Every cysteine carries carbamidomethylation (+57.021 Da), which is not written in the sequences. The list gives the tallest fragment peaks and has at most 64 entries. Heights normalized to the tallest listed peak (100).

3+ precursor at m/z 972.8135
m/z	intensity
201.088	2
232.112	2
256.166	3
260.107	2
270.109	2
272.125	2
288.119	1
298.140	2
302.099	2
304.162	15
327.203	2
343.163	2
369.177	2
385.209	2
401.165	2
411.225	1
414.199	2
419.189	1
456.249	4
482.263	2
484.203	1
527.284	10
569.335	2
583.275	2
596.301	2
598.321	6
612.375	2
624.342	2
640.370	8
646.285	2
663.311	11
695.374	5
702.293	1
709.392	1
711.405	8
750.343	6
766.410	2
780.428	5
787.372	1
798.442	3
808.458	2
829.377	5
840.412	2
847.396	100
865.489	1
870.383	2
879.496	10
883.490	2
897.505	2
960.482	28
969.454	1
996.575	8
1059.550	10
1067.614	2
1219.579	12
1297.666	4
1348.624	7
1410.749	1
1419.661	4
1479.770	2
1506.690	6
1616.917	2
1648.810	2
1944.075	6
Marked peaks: 304.162 is y2 +ER; 419.189 is y3 +D; 663.311 is y5 +PF; 750.343 is y6 +S; 847.396 is y7 +P; 960.482 is y8 +I; 1059.550 is y9 +V; 1219.579 is y10 +C; 1348.624 is y11 +E; 1419.661 is y12 +A; 1506.690 is y13 +S; 256.166 is b3 +LAA; 327.203 is b4 +A; 456.249 is b5 +E; 527.284 is b6 +A; 640.370 is b7 +L; 711.405 is b8 +A; 798.442 is b9 +S; 897.505 is b10 +V; 996.575 is b11 +V; 1067.614 is b12 +A; 1297.666 is b14 +DD; 1410.749 is b15 +L; 646.285 is y5-17; 780.428 is b9-18; 879.496 is b10-18; 1479.770 is b16-18; 612.375 is a7; 201.088 is int AE; 232.112 is int CV-28; 260.107 is int CV; 270.109 is int SAE-18; 272.125 is int AAE; 288.119 is int SAE; 302.099 is int ADD; 343.163 is int AAAE; 385.209 is int AEAL; 401.165 is int VADD
Likeliest peptide: LAAAEALASVVADDLSAECVIPSPFDER (0.99)
Modifications: only the fixed ones | Formula: C126H202N32O45S | Error: -1.2 ppm | Matched intensity: 83% | Bonds covered: 22 of 27 | Source protein: NAD-dependent malic enzyme (SRIMR7_13035, A0ABY3YYS3) | Precursor neutral mass: 2915.419 Da

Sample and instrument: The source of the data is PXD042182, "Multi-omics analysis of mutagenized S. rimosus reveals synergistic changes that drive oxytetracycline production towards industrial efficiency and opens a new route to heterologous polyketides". The sample material stems from Streptomyces rimosus subsp. rimosus. Conditions of this sample: material: cells. The digesting enzyme was trypsin. The spectra were recorded on Q Exactive HF. The peak lists were processed by MaxQuant, which moves fragments of known charge to their 1+ m/z.